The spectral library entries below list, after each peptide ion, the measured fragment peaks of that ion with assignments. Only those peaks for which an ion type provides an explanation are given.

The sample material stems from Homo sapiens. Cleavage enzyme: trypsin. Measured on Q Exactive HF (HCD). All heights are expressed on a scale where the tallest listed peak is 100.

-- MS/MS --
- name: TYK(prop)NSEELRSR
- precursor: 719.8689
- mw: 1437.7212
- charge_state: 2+
237.1239(100%) <a2>
711.3592(95%) <p-NH3^2>
710.8629(74%) <p-H2O^2>
175.1193(72%) <y1>
973.4726(69%) <y8-NH3>
587.8138(47%) <y9^2>
449.2400(43%) <b3>
531.3396(40%) <y4>
1157.5928(36%) <y9-NH3>
579.3000(32%) <y9-NH3^2>
859.4322(32%) <y7-NH3>
990.5021(25%) <y8>
262.1502(24%) <y2>
669.3433(24%) <y10^2>
299.1719(24%) <int K(prop)N>
112.0875(19%) <Imm-R-NH3>
136.0759(18%) <Imm-Y>
660.3861(18%) <y5>
772.3981(16%) <y6-NH3>
265.1173(15%) <b2>
643.3506(15%) <y5-NH3>
514.3065(15%) <y4-NH3>
1174.6156(15%) <y9>
401.2235(14%) <y3-NH3>
876.4476(13%) <y7>
1264.6083(11%) <b10>
348.1900(11%) <int YK(prop)>
1177.5778(10%) <b9>
158.0924(9%) <y1-NH3>
563.2823(9%) <b4>
418.2515(7%) <y3>
487.2397(7%) <y8-NH3^2>
386.2036(7%) <y6-H2O^2>
789.4160(7%) <y6>
650.3104(6%) <b5>
1236.6282(6%) <a10>
431.2288(6%) <b3-H2O>
157.1091(5%) <y1-H2O>
Est. probability: 90%

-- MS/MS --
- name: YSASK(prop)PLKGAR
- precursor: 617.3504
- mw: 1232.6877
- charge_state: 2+
641.4105(100%) <y6>
535.8202(25%) <y10^2>
492.3046(23%) <y9^2>
912.5659(21%) <y8>
136.0761(21%) <Imm-Y>
983.6028(14%) <y9>
233.0924(13%) <b2-H2O>
825.5308(13%) <y7>
223.1078(13%) <a2>
456.7852(12%) <y8^2>
251.1031(11%) <b2>
304.1299(11%) <b3-H2O>
175.1195(10%) <y1>
303.1781(10%) <y3>
1070.6294(8%) <y10>
413.2705(8%) <y7^2>
608.3489(6%) <p-H2O^2>
325.1881(6%) <int ASK(prop)-H2O>
431.2728(6%) <y4>
254.1505(6%) <int SK(prop)-H2O>
544.3592(4%) <y5>
272.1611(4%) <int SK(prop)>
339.2408(4%) <int PLK>
526.8165(3%) <y10-H2O^2>
624.3845(3%) <y6-NH3>
409.1738(3%) <b4>
321.2080(3%) <y6^2>
391.1640(3%) <b4-H2O>
159.0766(3%) <int SA>
483.2984(3%) <y9-H2O^2>
575.2828(2%) <b5-H2O>
593.2970(2%) <b5>
322.1390(2%) <b3>
343.1994(2%) <int ASK(prop)>
414.2480(1%) <y4-NH3>
430.2306(1%) <int SASK(prop)>
246.1578(1%) <y2>
Est. probability: 90%

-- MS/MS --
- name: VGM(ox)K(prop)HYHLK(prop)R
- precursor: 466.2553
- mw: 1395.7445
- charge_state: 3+
617.3478(100%) <y9-CH4SO^2>
649.3468(58%) <y9^2>
129.1028(48%) <a2>
609.3857(36%) <y4>
772.4473(34%) <y5>
547.3185(33%) <y7^2>
175.1194(30%) <y1>
909.5103(28%) <y6>
472.3260(21%) <y3>
110.0718(19%) <Imm-H>
455.2554(19%) <y6^2>
588.8380(15%) <y8-CH4SO^2>
359.2401(13%) <y2>
620.8360(10%) <y8^2>
625.3151(9%) <b5>
157.0977(8%) <b2>
433.2341(8%) <y9^3>
136.0762(8%) <Imm-Y>
386.7271(7%) <y5^2>
305.1969(7%) <y4^2>
444.9253(6%) <p-CH4SO^3>
597.3181(5%) <a5>
526.2472(5%) <int GM(ox)K(prop)H>
240.1349(5%) <b3-CH4SO>
158.0933(5%) <y1-NH3>
389.1854(5%) <int GM(ox)K(prop)>
414.2273(4%) <y8^3>
342.2117(4%) <y2-NH3>
378.2166(3%) <y5-NH3^2>
157.1107(2%) <y1-H2O>
Est. probability: 90%

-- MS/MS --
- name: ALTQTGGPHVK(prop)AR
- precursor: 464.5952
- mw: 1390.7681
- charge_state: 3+
157.1339(100%) <a2>
489.7775(47%) <y9^2>
175.1193(45%) <y1>
545.2944(35%) <y10-NH3^2>
439.2555(25%) <y8^2>
978.5503(24%) <y9>
604.3295(23%) <y11^2>
430.2792(22%) <y3>
185.1286(21%) <b2>
877.4940(19%) <y8>
529.3472(17%) <y4>
763.4537(15%) <y6>
410.7436(11%) <y7^2>
382.2323(11%) <y6^2>
544.8063(10%) <y10-H2O^2>
666.4063(9%) <y5>
458.5936(8%) <p-H2O^3>
595.3225(8%) <y11-H2O^2>
110.0717(7%) <Imm-H>
553.8132(6%) <y10^2>
820.4847(6%) <y7>
112.0874(5%) <Imm-R-NH3>
101.0716(5%) <Imm-Q>
158.0921(5%) <y1-NH3>
480.7746(5%) <y9-H2O^2>
246.1554(4%) <y2>
333.7070(4%) <y5^2>
212.1031(4%) <int GGP>
651.8701(4%) <y12-H2O^2>
Est. probability: 90%

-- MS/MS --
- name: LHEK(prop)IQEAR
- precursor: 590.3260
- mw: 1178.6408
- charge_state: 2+
929.5076(100%) <y7>
533.7871(86%) <y8^2>
251.1508(71%) <b2>
110.0720(38%) <Imm-H>
800.4653(31%) <y6>
175.1194(25%) <y1>
246.1565(22%) <y2>
223.1559(22%) <a2>
86.0973(21%) <Imm-L/I>
616.3430(17%) <y5>
242.1502(16%) <int IQ>
380.1927(16%) <b3>
503.2597(14%) <y4>
581.3196(11%) <p-H2O^2>
564.3160(10%) <b4>
267.1072(7%) <int HE>
375.2000(7%) <y3>
677.4037(6%) <b5>
158.0933(5%) <y1-NH3>
934.4958(4%) <b7>
112.0876(3%) <Imm-R-NH3>
314.1730(3%) <int EK(prop)>
249.0982(3%) <int HE-H2O>
Est. probability: 90%